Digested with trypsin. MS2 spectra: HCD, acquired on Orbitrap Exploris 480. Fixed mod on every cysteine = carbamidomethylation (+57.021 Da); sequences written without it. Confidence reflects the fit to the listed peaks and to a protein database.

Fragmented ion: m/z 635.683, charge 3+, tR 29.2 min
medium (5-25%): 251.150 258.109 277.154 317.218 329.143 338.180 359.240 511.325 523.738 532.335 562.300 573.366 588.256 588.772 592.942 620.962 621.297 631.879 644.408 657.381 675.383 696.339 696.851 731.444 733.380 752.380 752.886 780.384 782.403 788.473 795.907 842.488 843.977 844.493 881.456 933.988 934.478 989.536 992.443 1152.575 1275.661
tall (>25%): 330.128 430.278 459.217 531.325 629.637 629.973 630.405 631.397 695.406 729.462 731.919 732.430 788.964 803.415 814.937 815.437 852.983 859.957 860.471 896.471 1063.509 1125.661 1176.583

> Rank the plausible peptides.
AEELLSHPDALVVTAALR (99%)

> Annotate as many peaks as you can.
330.13 b3; 338.18 internal LSH; 359.24 y3; 430.28 y4; 531.33 y5; 630.41 y6; 675.38 y13++; 729.46 y7; 731.92 y14++; 780.38 b7; 788.47 y15++; 843.98 y16-H2O++; 852.98 y16++; 1063.51 b10; 1125.66 y11; 1176.58 b11; 1275.66 b12

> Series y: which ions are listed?
y3, y4, y5, y6, y7, y11, y13, y14, y15 and y16.

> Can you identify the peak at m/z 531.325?
The peak at m/z 531.325 is y5: the last 5 residues (TAALR), charge 1+.